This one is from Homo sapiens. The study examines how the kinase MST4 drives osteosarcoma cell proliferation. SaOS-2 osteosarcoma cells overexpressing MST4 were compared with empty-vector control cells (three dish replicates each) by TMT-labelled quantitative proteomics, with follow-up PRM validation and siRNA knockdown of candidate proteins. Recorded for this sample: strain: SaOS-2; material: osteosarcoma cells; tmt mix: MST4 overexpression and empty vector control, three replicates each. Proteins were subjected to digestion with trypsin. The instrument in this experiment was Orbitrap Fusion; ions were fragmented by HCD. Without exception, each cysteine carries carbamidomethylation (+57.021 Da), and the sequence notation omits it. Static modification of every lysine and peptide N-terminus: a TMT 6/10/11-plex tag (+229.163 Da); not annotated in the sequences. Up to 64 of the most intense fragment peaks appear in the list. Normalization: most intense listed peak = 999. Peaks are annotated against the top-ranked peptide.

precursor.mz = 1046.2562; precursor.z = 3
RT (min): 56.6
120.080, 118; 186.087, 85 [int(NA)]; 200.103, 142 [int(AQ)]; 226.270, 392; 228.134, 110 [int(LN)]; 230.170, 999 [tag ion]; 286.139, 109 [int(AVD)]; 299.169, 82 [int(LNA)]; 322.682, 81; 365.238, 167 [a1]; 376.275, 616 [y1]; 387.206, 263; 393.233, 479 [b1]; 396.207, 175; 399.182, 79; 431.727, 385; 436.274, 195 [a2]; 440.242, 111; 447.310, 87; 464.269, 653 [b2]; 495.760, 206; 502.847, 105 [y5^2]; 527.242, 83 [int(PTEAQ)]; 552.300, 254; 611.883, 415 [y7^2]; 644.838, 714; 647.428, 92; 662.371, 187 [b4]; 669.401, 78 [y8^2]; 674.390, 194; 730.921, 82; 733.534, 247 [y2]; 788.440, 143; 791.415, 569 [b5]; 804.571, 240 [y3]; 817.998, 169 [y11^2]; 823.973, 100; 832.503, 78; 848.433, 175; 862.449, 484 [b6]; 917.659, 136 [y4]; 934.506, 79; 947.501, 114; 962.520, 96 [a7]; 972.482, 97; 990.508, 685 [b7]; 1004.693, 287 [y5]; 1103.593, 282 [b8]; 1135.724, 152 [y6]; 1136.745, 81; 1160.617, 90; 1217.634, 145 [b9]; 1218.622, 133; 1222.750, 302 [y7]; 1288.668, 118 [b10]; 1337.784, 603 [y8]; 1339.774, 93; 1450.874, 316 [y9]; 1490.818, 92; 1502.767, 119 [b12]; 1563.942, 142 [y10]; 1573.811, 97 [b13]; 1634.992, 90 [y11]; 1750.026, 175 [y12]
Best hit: YAPTEAQLNAVDALIDSMSLAKK
Est. probability: 99%
Error: +0.3 ppm | Intensity explained: 69% | Backbone bonds with an ion: 21 of 22 | Source protein: X-ray repair cross-complementing protein 5 (XRCC5, P13010) | Taxon: Homo sapiens | Order not fixed by the main ion series: P3-T4